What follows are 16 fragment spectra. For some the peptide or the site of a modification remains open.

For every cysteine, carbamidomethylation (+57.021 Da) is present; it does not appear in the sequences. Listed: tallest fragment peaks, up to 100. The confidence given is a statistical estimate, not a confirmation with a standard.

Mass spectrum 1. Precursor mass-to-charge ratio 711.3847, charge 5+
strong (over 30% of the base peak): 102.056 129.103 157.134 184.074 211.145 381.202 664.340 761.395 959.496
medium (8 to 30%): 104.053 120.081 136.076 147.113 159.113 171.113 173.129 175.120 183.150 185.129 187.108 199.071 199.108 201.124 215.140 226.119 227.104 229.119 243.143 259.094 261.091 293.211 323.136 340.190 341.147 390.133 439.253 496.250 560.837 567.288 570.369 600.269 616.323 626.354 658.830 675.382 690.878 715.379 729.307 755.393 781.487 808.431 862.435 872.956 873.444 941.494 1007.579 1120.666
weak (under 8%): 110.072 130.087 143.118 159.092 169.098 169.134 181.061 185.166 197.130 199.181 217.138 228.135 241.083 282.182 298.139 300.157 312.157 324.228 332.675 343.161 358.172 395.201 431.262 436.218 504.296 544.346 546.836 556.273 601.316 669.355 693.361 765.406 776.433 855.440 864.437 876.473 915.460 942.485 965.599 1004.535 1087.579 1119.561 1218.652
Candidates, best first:
- ALPLIDKLTPEIMEEIESVLDNKPTPPATYGR isolated at M+2 - 0.99
Modifications: none
Intensity explained: 44%
Species: Neurospora crassa
Observed mass: 3551.887 Da (M+2 peak)
Assigned peaks:
immonium E	102.056
immonium M	104.053
immonium Y	136.076
a2	157.134
y1	175.120
b2	185.129
b3	282.182
internal-LPL	324.228
y6^2+	332.675
internal-PEI	340.190
internal-LDN	343.161
internal-DNK	358.172
y7^2+	381.202
internal-MEE	390.133
y3	395.201
internal-PLID	439.253
y4	496.250
y5	567.288
internal-PEIME	600.269
y11^2+	601.316
y12^2+	658.830
y6	664.340
y13^2+	715.379
y7	761.395
y15^2+	808.431
y8	862.435
y16-NH3^2+	864.437
y16^2+	872.956
y9-H2O	941.494
y9-NH3	942.485
y9	959.496
b9	965.599
y10	1087.579

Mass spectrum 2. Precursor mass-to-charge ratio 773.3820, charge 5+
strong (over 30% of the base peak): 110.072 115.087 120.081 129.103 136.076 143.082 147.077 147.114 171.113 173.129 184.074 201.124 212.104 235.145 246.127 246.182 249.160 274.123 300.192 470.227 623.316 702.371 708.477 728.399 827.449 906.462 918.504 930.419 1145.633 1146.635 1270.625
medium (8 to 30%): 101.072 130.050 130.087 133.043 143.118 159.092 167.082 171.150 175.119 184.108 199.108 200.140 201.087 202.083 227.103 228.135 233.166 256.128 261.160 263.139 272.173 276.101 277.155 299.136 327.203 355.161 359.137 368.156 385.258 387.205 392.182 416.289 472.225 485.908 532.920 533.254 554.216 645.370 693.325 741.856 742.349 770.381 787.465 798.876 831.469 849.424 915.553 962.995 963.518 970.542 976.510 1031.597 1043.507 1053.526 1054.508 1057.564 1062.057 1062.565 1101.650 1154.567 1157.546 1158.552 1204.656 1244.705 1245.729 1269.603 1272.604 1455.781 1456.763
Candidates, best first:
- AAPNSSIFLFHACAHN(+0.98)PTGVDPTPEQWKEIEAVVK isolated at M+1 - 0.60
- AAPNSSIFLFHACAHNPTGVDPTPEQWKEIEAVVK isolated at M+2 - 0.25
The extra dalton could be deamidation or an isotope peak.
Species: Neurospora crassa
Observed mass: 3861.874 Da (M+1 peak)
Assigned peaks for the first candidate:
immonium Q	101.072
immonium H	110.072
a2	115.087
immonium F	120.081
y1-H2O	129.103
y1-NH3	130.087
immonium C(cam)	133.043
b2	143.082
y1	147.114
immonium W	159.092
y3^2+	173.129
y2	246.182
internal-PTG	256.128
internal-PNS	299.136
internal-PEQ	355.161
y4	416.289
internal-PTGVD	470.227
b7-H2O	623.316
y12^2+	728.399
b8-H2O	770.381
y7	787.465
y14^2+	827.449
y8	915.553
y19^2+	1062.057
y19^2+ isotope	1062.565
y12	1455.781

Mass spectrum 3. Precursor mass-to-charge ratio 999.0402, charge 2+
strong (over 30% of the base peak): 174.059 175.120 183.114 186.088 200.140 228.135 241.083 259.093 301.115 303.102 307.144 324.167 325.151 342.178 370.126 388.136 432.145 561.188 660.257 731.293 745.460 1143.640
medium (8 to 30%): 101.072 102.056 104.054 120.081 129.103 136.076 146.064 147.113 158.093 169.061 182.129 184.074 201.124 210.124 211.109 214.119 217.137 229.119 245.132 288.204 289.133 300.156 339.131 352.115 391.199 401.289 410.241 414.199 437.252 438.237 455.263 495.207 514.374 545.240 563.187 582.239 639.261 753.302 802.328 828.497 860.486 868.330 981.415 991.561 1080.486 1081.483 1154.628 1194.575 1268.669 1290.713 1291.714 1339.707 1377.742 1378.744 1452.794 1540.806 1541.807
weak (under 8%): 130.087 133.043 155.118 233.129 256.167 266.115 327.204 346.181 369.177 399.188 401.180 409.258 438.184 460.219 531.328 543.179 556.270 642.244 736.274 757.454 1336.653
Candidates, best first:
- QVNLYSFPSVDTLATALR isolated at M+2 - 0.99
Modifications: none
Intensity explained: 32%
Species: Neurospora crassa
Observed mass: 1996.066 Da (M+2 peak)
Assigned peaks:
a1	101.072
immonium F	120.081
immonium Y	136.076
y1-NH3	158.093
y1	175.120
a2	200.140
b2-H2O	210.124
b2-NH3	211.109
b2	228.135
y2	288.204
b3-H2O	324.167
b3-NH3	325.151
internal-VNL	327.204
b3	342.178
internal-NLY	391.199
internal-PSVD	399.188
b4-H2O	437.252
b4-NH3	438.237
b4	455.263
y5	531.328
y7	745.460
y8	860.486
y11	1143.640
y12	1290.713
y12 isotope	1291.714
y13	1377.742
y13 isotope	1378.744
y14	1540.806
y14 isotope	1541.807

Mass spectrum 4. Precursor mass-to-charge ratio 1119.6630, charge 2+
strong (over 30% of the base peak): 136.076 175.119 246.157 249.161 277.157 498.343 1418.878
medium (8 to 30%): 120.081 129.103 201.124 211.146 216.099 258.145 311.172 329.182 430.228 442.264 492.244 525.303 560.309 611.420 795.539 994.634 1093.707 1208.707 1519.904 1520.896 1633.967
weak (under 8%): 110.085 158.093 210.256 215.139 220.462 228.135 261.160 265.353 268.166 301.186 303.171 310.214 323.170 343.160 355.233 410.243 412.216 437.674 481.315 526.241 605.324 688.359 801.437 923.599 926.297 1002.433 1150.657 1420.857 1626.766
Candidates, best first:
- LYLSGALTPLDVAQALLPLIR isolated at M+1 - 0.99
Modifications: none
Intensity explained: 62%
Species: Neurospora crassa
Observed mass: 2237.311 Da (M+1 peak)
Assigned peaks:
immonium Y	136.076
y1-NH3	158.093
y1	175.119
internal-LS	201.124
internal-LT	215.139
internal-SGA	216.099
a2	249.161
internal-LSG	258.145
b2	277.157
internal-LSGA	329.182
y4-NH3	481.315
y4	498.343
b6	605.324
y5	611.420
y7	795.539
b8-H2O	801.437
y8	923.599
y9	994.634
y10	1093.707
y11	1208.707
y13	1418.878
y14	1519.904
y14 isotope	1520.896

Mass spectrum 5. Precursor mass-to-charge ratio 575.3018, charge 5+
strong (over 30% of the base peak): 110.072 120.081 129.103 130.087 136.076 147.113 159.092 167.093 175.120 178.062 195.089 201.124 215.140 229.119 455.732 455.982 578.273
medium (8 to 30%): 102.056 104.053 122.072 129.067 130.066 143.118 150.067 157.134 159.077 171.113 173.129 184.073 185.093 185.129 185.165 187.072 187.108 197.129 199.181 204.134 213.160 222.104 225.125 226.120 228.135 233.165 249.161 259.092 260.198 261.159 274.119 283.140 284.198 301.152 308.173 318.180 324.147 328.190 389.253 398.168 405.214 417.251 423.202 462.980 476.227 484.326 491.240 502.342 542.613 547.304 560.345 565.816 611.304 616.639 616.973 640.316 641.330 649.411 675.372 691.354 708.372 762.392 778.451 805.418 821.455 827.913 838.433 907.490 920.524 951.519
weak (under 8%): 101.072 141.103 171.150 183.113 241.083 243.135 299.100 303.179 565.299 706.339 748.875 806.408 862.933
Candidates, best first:
- GHLDGFRVDKDGNIWHALYDGGSVIK isolated at M+3 - 0.90
Modifications: none
Intensity explained: 42%
Species: Neurospora crassa
Observed mass: 2871.473 Da (M+3 peak)
Assigned peaks:
immonium H	110.072
immonium F	120.081
y1-H2O	129.103
y1-NH3	130.087
immonium Y	136.076
y1	147.113
immonium W	159.092
a2	167.093
b2	195.089
y4-NH3^2+	215.140
y2	260.198
internal-KDG	301.152
b3	308.173
b4	423.202
internal-DGFR	476.227
y6	560.345
b16^3+	616.639
b16^3+ isotope	616.973
b17^3+	640.316
y7	675.372
b13^2+	706.339
y15-H2O^2+	806.408
y8	838.433
y9	951.519

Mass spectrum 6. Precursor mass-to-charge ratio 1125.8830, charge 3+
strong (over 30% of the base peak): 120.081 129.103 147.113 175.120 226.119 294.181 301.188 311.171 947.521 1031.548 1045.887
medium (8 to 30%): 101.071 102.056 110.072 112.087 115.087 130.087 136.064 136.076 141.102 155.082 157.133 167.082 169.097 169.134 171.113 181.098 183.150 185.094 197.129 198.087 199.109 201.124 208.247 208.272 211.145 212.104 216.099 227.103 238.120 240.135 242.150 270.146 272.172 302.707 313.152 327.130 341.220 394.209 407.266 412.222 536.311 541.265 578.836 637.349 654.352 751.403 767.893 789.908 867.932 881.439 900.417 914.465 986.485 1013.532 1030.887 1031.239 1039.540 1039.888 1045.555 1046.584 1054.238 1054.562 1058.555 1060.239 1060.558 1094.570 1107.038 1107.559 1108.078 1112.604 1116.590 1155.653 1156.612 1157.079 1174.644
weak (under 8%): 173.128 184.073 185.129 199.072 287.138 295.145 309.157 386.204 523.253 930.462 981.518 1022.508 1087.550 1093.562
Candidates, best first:
- S(+79.97)SLPQST(+79.97)PGRTSRGTTAELLGAVPVNTELFK isolated at M+1 - 0.35
- S(+79.97)SLPQS(+79.97)TPGRTSRGTTAELLGAVPVNTELFK isolated at M+1 - 0.15
- S(+79.97)SLPQSTPGRTS(+79.97)RGTTAELLGAVPVNTELFK isolated at M+1 - 0.10
- S(+79.97)SLPQSTPGRTSRGTT(+79.97)AELLGAVPVNTELFK isolated at M+1 - 0.10
These differ only in where the modification sits.
Observed mass: 3374.627 Da (M+1 peak)
Assigned peaks for the first candidate:
immonium Q	101.071
immonium E	102.056
immonium R-NH3	112.087
immonium F	120.081
y1-H2O	129.103
y1-NH3	130.087
y1	147.113
internal-LGA	242.150
b3-H3PO4	270.146
y2	294.181
internal-PVN	311.171
internal-PQS	313.152
internal-LGAV	341.220
y3	407.266
internal-PVNT	412.222
y4	536.311
internal-PVNTE	541.265
y5	637.349
y6	751.403
y8	947.521
y9	1046.584
y11	1174.644

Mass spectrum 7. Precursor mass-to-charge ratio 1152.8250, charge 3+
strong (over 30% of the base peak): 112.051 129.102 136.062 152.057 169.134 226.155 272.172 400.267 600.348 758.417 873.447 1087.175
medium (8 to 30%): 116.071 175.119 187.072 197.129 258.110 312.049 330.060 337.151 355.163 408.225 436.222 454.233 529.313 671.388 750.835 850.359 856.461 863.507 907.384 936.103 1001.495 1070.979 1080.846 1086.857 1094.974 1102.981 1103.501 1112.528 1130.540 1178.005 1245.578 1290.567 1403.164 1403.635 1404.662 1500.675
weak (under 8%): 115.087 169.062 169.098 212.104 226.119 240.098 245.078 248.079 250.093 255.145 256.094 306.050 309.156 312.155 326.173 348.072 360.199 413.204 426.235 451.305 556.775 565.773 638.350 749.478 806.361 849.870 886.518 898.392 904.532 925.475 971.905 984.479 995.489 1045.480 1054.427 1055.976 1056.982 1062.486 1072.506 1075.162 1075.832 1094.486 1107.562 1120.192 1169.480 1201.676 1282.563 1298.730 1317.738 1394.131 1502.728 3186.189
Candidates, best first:
- EGAPVPKPKPT(+79.97)VDEDSEGS(+79.97)EDEQDSAAEKPR isolated at M+2 - 0.65
- EGAPVPKPKPTVDEDS(+79.97)EGS(+79.97)EDEQDSAAEKPR isolated at M+2 - 0.35
These differ only in where the modification sits.
Species: Neurospora crassa
Observed mass: 3455.453 Da (M+2 peak)
Assigned peaks for the first candidate:
b2-H2O	169.062
y1	175.119
b2	187.072
internal-GAP	226.119
b3-H2O	240.098
y2-NH3	255.145
b3	258.110
y2	272.172
b4-H2O	337.151
b4	355.163
y3	400.267
a5	426.235
b5-H2O	436.222
internal-PKPK	451.305
b5	454.233
y4	529.313
y10-H2O^2+	556.775
y10^2+	565.773
y5	600.348
y6	671.388
y14-H3PO4^2+	750.835
y7	758.417
y8	873.447
b9-H2O	886.518
b9	904.532
y9-NH3	984.479
y9	1001.495
y10-H2O	1112.528
y10	1130.540
y11	1245.578
b13-H3PO4	1298.730
y14-H3PO4	1500.675

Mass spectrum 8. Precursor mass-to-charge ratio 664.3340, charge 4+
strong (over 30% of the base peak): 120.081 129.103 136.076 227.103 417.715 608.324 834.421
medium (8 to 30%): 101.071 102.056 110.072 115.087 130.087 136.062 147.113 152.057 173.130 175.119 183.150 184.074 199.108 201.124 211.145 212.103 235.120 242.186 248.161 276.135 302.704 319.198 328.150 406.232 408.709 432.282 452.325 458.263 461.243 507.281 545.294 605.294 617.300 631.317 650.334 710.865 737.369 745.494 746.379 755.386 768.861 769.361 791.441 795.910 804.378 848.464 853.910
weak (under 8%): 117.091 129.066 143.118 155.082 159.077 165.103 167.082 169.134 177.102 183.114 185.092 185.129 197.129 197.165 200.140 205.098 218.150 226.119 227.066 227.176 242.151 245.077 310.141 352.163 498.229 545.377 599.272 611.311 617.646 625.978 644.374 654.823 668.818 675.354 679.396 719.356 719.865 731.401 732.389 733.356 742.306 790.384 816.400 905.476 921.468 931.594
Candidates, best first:
- KLTDYKSS(+79.97)PHVEAAVIPETTSTAK isolated at M+1 - 0.70
- KLTDYKS(+79.97)SPHVEAAVIPETTSTAK isolated at M+1 - 0.25
These differ only in where the modification sits.
Species: Neurospora crassa
Observed mass: 2653.307 Da (M+1 peak)
Assigned peaks for the first candidate:
immonium E	102.056
immonium H	110.072
y1-H2O	129.103
y1-NH3	130.087
immonium Y	136.076
y1	147.113
y2-H2O	200.140
y2-NH3	201.124
y2	218.150
internal-AAV	242.151
b2	242.186
internal-PET-H2O	310.141
y3	319.198
internal-PET	328.150
y4	406.232
y8-H2O^2+	408.709
y8^2+	417.715
b4	458.263
y5	507.281
y6	608.324
b11^2+	668.818
y7-H2O	719.356
b13-H3PO4^2+	719.865
b6-H2O	731.401
b6-NH3	732.389
y7	737.369
b14-H3PO4^2+	755.386
b13^2+	768.861
b13^2+ isotope	769.361
b14^2+	804.378
y8-H2O	816.400
y8	834.421
b15^2+	853.910
b8-H3PO4	905.476

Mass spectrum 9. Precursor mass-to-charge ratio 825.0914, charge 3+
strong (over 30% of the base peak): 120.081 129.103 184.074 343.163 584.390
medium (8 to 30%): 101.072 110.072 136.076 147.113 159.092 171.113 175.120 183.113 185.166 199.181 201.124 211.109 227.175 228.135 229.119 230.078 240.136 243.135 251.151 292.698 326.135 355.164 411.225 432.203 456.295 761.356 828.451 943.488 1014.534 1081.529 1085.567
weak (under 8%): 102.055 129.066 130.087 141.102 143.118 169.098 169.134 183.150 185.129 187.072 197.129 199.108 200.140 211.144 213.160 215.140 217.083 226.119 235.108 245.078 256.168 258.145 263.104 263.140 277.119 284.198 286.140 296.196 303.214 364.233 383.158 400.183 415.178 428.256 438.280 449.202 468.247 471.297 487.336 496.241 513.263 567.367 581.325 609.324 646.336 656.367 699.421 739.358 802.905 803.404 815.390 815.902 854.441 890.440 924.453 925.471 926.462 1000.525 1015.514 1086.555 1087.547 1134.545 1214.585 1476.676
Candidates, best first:
- LNDLGLIEKDFEAADEDPALRK isolated at M+1 - 0.99
Modifications: none
Intensity explained: 45%
Species: Neurospora crassa
Observed mass: 2472.252 Da (M+1 peak)
Assigned peaks:
immonium E	102.055
immonium F	120.081
y1-H2O	129.103
y1-NH3	130.087
y1	147.113
a2	200.140
b2-NH3	211.109
b2	228.135
internal-LGL	284.198
internal-DLG	286.140
y5^2+	292.698
y2	303.214
b3-NH3	326.135
b3	343.163
internal-NDLG	400.183
internal-PALR	438.280
y4	487.336
b5-NH3	496.241
b5	513.263
y5-NH3	567.367
y5	584.390
b6-NH3	609.324
y6	699.421
y14^2+	802.905
y14^2+ isotope	803.404
y7	828.451
y8-H2O	925.471
y8-NH3	926.462
y8	943.488
y9	1014.534
y10	1085.567
y11	1214.585
y13	1476.676

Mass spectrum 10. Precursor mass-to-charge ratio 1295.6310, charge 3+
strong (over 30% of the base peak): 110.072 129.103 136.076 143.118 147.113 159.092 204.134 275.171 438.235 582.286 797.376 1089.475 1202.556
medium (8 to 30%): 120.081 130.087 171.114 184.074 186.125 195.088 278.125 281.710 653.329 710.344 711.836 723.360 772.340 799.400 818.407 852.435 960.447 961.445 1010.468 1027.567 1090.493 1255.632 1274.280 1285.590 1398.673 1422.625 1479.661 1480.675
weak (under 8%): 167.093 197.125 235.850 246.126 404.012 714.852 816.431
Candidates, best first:
- GLSWGGSLIRPEATGYGLVYYVGHM(+15.99)LEYSGAGSYAGK isolated at M+2 - 0.90
Modifications: oxidation on M25
Intensity explained: 75%
Species: Neurospora crassa
Observed mass: 3883.871 Da (M+2 peak)
Assigned peaks:
immonium H	110.072
y1-H2O	129.103
y1-NH3	130.087
immonium Y	136.076
a2	143.118
y1	147.113
immonium W	159.092
internal-GH-CO	167.093
b2	171.114
y2-H2O	186.125
internal-GH	195.088
y2	204.134
y3	275.171
y4	438.235
y6	582.286
y7	653.329
y8	710.344
y15^2+	772.340
y9	797.376
y10	960.447
y10 isotope	961.445
b10	1027.567
y11	1089.475
y12	1202.556

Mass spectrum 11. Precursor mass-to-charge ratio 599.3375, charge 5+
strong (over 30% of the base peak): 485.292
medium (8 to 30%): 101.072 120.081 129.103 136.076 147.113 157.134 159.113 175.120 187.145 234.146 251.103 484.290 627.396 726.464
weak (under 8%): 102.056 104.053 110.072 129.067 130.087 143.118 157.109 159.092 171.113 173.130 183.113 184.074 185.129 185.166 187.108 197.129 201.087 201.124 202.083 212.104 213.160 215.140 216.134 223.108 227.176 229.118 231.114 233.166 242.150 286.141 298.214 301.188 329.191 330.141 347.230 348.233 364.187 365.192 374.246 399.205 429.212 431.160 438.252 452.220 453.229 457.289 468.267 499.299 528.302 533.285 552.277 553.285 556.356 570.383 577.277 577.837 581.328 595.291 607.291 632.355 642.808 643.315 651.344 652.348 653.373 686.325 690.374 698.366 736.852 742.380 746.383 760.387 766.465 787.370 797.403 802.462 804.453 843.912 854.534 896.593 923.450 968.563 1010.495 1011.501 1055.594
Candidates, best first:
- ALLAHFLGKEEADSLQIVSNQVAVRPGK isolated at M+2 - 0.98
Modifications: none
Intensity explained: 27%
Species: Neurospora crassa
Observed mass: 2991.651 Da (M+2 peak)
Assigned peaks:
immonium Q	101.072
immonium E	102.056
immonium H	110.072
immonium F	120.081
y1-H2O	129.103
y1-NH3	130.087
y1	147.113
a2	157.134
b2	185.129
y2-NH3	187.108
b3	298.214
y3	301.188
internal-SNQ	330.141
internal-VSNQ	429.212
y4	457.289
y10^2+	528.302
y5	556.356
y11^2+	577.837
y6	627.396
b6	653.373
b13^2+	698.366
y7	726.464
b7	766.465
y8	854.534
y9	968.563
y10	1055.594

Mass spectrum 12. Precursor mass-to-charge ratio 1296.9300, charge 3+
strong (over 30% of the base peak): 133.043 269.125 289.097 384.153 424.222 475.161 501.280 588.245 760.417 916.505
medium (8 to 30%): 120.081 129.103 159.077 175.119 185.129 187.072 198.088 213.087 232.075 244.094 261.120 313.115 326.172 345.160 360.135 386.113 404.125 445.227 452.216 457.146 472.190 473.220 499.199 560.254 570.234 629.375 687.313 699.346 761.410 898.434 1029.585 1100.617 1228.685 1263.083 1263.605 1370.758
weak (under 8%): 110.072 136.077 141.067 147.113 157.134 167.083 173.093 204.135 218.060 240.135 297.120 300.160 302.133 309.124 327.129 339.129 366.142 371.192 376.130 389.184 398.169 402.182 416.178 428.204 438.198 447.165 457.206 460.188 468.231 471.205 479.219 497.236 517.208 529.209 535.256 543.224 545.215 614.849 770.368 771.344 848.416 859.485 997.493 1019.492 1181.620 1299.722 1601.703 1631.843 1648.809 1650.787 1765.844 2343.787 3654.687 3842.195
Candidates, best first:
- DAGCALVGGETAEMPDLYTGDDYDAAGAAIGVMKPTQR isolated at M+2 - 0.90
Modifications: only the fixed ones
Intensity explained: 60%
Species: Neurospora crassa
Observed mass: 3887.768 Da (M+2 peak)
Assigned peaks:
immonium C(cam)	133.043
immonium Y	136.077
internal-AL-CO	157.134
a2	159.077
internal-TA	173.093
y1	175.119
internal-AL	185.129
b2	187.072
internal-PD	213.087
internal-GC	218.060
internal-CA	232.075
b3	244.094
internal-AGC	289.097
internal-ETA	302.133
internal-PDL	326.172
internal-CAL	345.160
internal-AGCA	360.135
a4	376.130
b4-H2O	386.113
internal-GCAL	402.182
b4	404.125
a5	447.165
b5-H2O	457.146
b5	475.161
y4	501.280
a6	560.254
b6-H2O	570.234
b6	588.245
y12^2+	614.849
y5	629.375
b7	687.313
y6	760.417
y7	859.485
y8	916.505
y9	1029.585
y10	1100.617
y12	1228.685
y13	1299.722
y14	1370.758
y16-NH3	1631.843

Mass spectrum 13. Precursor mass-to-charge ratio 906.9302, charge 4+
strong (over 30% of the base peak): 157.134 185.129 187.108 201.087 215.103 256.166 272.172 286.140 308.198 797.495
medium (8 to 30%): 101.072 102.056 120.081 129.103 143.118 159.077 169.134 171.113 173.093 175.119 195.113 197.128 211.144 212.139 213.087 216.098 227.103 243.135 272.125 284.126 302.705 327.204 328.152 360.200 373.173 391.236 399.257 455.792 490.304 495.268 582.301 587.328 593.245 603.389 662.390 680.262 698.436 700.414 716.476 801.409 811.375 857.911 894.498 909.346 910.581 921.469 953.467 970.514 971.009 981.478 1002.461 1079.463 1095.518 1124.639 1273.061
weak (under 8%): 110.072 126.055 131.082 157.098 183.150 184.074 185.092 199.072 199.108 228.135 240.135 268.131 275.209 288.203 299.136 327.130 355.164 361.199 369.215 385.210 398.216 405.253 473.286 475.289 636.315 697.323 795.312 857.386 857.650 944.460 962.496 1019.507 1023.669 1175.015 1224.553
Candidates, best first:
- SATGFSELEASSLAVGLPEGLM(+15.99)GNS(+79.97)EVGHLNIGAGR isolated at M+1 - 0.80
Observed mass: 3623.692 Da (M+1 peak)
Assigned peaks:
immonium E	102.056
immonium H	110.072
immonium F	120.081
a2	131.082
b2	159.077
y1	175.119
b4-H2O	299.136
y4	360.200
y5	473.286
y6	587.328
y7	700.414
y9	894.498
y28^3+	944.460
y19-H3PO4^2+	953.467
y19^2+	1002.461

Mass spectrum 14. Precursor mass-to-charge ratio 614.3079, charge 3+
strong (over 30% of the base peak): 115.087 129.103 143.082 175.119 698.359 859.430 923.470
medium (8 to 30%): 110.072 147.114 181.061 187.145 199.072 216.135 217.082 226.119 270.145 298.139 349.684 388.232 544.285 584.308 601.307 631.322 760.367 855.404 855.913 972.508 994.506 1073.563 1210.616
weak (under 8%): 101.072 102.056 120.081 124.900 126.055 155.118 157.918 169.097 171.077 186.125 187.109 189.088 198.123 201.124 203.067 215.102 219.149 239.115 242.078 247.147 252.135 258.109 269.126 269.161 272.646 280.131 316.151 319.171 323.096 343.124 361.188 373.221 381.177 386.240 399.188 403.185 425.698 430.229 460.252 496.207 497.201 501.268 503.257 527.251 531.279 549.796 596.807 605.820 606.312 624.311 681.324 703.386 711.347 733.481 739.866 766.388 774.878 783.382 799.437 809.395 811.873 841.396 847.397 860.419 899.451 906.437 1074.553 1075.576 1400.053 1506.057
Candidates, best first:
- ESVTDVSKAPQPGPQSGR isolated at M+1 - 0.99
Modifications: none
Intensity explained: 38%
Species: Neurospora crassa
Observed mass: 1839.902 Da (M+1 peak)
Assigned peaks:
immonium Q	101.072
a1	102.056
y1	175.119
a2	189.088
b2-H2O	199.072
b2	217.082
internal-PGP	252.135
y5^2+	272.646
b3-H2O	298.139
b3	316.151
y3	319.171
y7^2+	349.684
internal-VSKA	386.240
b4-H2O	399.188
internal-SVTD	403.185
internal-DVSK	430.229
y5	544.285
y12-NH3^2+	596.807
y6	601.307
y7	698.359
y8-NH3	809.395
b9-H2O	899.451
y9-NH3	906.437
y9	923.470
y10	994.506

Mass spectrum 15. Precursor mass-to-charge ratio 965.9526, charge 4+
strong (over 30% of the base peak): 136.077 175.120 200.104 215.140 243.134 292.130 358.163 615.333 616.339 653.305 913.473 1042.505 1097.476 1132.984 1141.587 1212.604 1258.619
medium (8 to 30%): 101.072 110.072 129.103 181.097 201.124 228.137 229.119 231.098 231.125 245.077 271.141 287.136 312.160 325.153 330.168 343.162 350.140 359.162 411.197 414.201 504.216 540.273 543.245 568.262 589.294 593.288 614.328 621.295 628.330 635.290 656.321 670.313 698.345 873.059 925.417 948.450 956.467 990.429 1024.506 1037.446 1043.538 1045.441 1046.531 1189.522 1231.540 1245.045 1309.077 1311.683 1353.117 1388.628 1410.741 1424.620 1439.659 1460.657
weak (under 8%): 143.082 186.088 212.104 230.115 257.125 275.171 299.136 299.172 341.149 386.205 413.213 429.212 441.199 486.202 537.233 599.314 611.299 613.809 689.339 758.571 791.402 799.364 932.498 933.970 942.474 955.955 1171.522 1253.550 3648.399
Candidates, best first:
- IEDLNASAQAAAAQQLASQSAEHDHAGHTHEHEEAGK isolated at M+1 - 0.85
Modifications: none
Intensity explained: 34%
Species: Neurospora crassa
Observed mass: 3859.781 Da (M+1 peak)
Assigned peaks:
immonium Q	101.072
immonium H	110.072
y1-H2O	129.103
internal-ASA-H2O	212.104
a2	215.140
internal-ASA	230.115
b2	243.134
internal-AQA	271.141
y3	275.171
internal-SAQ	287.136
internal-LNA	299.172
a3	330.168
internal-DLN	343.162
b3	358.163
y4-H2O	386.205
internal-DLNA	414.201
b5-NH3	568.262
a6	628.330
b6	656.321
y6	670.313
y7	799.364
b9-NH3	925.417
y9	1037.446
y19-NH3^2+	1045.441
y20^2+	1097.476
y21^2+	1132.984
y22^2+	1189.522
y11	1231.540
y23-NH3^2+	1245.045
y23^2+	1253.550
y24-NH3^2+	1309.077
y25^2+	1353.117
y26^2+	1388.628
y13	1439.659

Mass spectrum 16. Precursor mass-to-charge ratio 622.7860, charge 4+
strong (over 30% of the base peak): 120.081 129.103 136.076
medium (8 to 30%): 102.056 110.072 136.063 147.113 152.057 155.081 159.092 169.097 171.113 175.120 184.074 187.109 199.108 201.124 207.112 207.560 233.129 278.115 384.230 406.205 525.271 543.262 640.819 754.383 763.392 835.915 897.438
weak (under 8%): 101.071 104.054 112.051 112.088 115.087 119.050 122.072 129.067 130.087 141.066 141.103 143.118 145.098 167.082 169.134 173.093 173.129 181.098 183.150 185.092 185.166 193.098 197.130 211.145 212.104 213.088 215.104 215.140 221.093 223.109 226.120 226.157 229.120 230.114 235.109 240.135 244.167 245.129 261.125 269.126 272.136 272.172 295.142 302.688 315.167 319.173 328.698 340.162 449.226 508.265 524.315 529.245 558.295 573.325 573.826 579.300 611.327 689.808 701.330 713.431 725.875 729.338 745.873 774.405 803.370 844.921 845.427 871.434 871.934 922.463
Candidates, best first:
- TPYGGATAYGGIGSRT(+79.97)PAWHSGSR isolated at M+1 - 0.65
- TPYGGATAYGGIGS(+79.97)RTPAWHSGSR isolated at M+1 - 0.35
These differ only in where the modification sits.
Species: Neurospora crassa
Observed mass: 2487.115 Da (M+1 peak)
Assigned peaks for the first candidate:
immonium H	110.072
immonium R-NH3	112.088
immonium Y	136.076
immonium W	159.092
a2	171.113
y1	175.120
b2-H2O	181.098
b2	199.108
internal-GAT-H2O	212.104
internal-GAT	230.114
y2-NH3	245.129
y5^2+	272.136
internal-YGG	278.115
internal-GIGS	315.167
y3	319.173
y4	406.205
y8^2+	449.226
b6-H2O	529.245
y5	543.262
y12-H3PO4^2+	640.819
y12^2+	689.808
b8-H2O	701.330
y14-H3PO4^2+	725.875
y6	729.338
y15-H3PO4^2+	754.383
y15^2+	803.370
y16-H3PO4^2+	835.915
y17-H3PO4^2+	871.434
y17-H3PO4^2+ isotope	871.934
y8	897.438

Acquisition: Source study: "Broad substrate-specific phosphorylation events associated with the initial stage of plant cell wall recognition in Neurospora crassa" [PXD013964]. organism=Neurospora crassa. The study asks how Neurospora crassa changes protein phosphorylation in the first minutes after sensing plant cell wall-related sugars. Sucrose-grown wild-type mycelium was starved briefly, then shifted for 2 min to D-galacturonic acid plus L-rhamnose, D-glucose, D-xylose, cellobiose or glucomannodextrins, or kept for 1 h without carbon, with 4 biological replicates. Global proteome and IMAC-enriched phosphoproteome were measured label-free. Digestion protease: trypsin. Which instrument? Q Exactive.